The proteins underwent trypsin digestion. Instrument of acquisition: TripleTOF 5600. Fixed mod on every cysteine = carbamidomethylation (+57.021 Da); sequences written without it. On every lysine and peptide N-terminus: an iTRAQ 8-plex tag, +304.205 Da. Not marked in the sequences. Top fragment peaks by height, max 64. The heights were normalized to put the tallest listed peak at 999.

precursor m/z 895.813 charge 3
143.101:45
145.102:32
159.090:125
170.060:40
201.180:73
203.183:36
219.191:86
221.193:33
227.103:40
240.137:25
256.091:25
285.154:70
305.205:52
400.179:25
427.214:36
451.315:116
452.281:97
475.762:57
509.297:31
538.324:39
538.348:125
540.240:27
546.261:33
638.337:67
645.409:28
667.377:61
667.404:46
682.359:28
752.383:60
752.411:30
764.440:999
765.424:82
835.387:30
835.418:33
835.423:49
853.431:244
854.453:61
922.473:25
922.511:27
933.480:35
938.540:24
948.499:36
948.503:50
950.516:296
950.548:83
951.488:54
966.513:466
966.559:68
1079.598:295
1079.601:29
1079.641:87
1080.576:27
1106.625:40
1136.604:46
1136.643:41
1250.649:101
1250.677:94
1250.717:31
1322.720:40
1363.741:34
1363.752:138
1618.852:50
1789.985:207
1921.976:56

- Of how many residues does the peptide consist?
  19 residues long.

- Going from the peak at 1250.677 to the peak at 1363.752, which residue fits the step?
  A difference of 113.075 is observed; it matches leucine or isoleucine (L/I), residue mass 113.084.

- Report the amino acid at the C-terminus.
  K, that is, lysine.

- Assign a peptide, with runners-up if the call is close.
  FGENTIIGNIDTGVWPESK [high]

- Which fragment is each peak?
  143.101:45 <none>
145.102:32 <none>
159.090:125 <imm. W>
170.060:40 <none>
201.180:73 <none>
203.183:36 <none>
219.191:86 <none>
221.193:33 <none>
227.103:40 <internal PE>
240.137:25 <none>
256.091:25 <none>
285.154:70 <internal IGN>
305.205:52 <none>
400.179:25 <internal GNID>
427.214:36 <none>
451.315:116 <y1>
452.281:97 <b1>
475.762:57 <y5(2+)>
509.297:31 <b2>
538.324:39 <none>
538.348:125 <y2>
540.240:27 <none>
546.261:33 <none>
638.337:67 <b3>
645.409:28 <none>
667.377:61 <none>
667.404:46 <y3>
682.359:28 <none>
752.383:60 <b4>
752.411:30 <none>
764.440:999 <y4>
765.424:82 <none>
835.387:30 <none>
835.418:33 <none>
835.423:49 <b5-18>
853.431:244 <b5>
854.453:61 <none>
922.473:25 <none>
922.511:27 <none>
933.480:35 <y5-17>
938.540:24 <none>
948.499:36 <none>
948.503:50 <b6-18>
950.516:296 <y5>
950.548:83 <none>
951.488:54 <none>
966.513:466 <b6>
966.559:68 <none>
1079.598:295 <none>
1079.601:29 <b7>
1079.641:87 <none>
1080.576:27 <y17-17(2+)>
1106.625:40 <y7>
1136.604:46 <none>
1136.643:41 <b8>
1250.649:101 <none>
1250.677:94 <b9>
1250.717:31 <none>
1322.720:40 <none>
1363.741:34 <none>
1363.752:138 <b10>
1618.852:50 <b13-18>
1789.985:207 <none>
1921.976:56 <b15>